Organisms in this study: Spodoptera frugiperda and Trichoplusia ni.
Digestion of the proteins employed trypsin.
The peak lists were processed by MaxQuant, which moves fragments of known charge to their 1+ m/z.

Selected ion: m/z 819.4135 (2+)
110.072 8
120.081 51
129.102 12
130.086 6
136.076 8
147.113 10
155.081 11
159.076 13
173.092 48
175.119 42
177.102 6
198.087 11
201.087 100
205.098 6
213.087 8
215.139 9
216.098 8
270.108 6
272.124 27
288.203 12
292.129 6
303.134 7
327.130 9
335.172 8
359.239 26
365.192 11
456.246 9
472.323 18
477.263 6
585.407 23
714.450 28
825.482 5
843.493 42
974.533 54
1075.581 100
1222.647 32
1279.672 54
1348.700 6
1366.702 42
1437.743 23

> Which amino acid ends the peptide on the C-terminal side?
R = arginine.

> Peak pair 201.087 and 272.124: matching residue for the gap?
Gap 71.037: alanine (A), residue mass 71.037.

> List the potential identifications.
AEASGFTMEELLALR (0.99)

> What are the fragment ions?
immonium F = 120.081, int AS = 159.076, a2 = 173.092, y1 = 175.119, int GF-CO = 177.102, int ASG-H2O = 198.087, b2 = 201.087, int GF = 205.098, int ASG = 216.098, b3 = 272.124, y2 = 288.203, int SGF = 292.129, y3 = 359.239, y4 = 472.323, y5 = 585.407, y6 = 714.450, y7-H2O = 825.482, y7 = 843.493, y8 = 974.533, y9 = 1075.581, y10 = 1222.647, y11 = 1279.672, y12-H2O = 1348.700, y12 = 1366.702, y13 = 1437.743